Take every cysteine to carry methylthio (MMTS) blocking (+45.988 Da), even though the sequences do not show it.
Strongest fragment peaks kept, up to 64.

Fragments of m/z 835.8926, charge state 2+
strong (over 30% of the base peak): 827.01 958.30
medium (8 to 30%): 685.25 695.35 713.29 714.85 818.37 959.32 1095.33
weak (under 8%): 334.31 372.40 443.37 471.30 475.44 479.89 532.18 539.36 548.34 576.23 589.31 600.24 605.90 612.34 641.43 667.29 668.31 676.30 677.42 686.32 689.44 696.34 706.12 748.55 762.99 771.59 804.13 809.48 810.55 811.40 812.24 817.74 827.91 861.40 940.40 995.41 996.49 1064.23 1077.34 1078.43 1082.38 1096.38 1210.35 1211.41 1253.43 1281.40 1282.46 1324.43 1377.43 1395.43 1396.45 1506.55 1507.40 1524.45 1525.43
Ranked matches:
  EIFADHPGQSGGGAAEK (high, 99%)
Formula: C71H107N21O26 | Calculated mass: 1669.7696 Da | Precursor error: +0.6 ppm | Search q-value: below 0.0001 | Source protein: Myosin heavy chain, muscle (BEMITA_LOCUS1370, A0A9P0A0Z4) | Protein positions: 621-637 | Taxon: Bemisia tabaci
Fragment ions: 532.18 y6, 589.31 y7, 676.30 y8, 804.13 y9, 861.40 y10, 958.30 y11, 479.89 y11^2, 1095.33 y12, 1210.35 y13, 605.90 y13^2, 1281.40 y14, 641.43 y14^2, 714.85 y15^2, 576.23 b5, 713.29 b6, 995.41 b9, 1082.38 b10, 1253.43 b13, 1324.43 b14, 1395.43 b15, 1524.45 b16, 940.40 y11-18, 1077.34 y12-18, 695.35 b6-18, 1377.43 b15-18, 1506.55 b16-18, 685.25 a6, 827.01 parent-18^2, 677.42 y8 iso1, 696.34 b6-18 iso1, 959.32 y11 iso1, 996.49 b9 iso1, 1096.38 y12 iso1, 1211.41 y13 iso1

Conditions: Origin (species): Bemisia tabaci. Experimental condition: material: whole adult insects; medium: cotton seedlings. For digestion, trypsin was used. Instrument: LTQ Orbitrap Velos. Fragment tolerance: 0.5 m/z.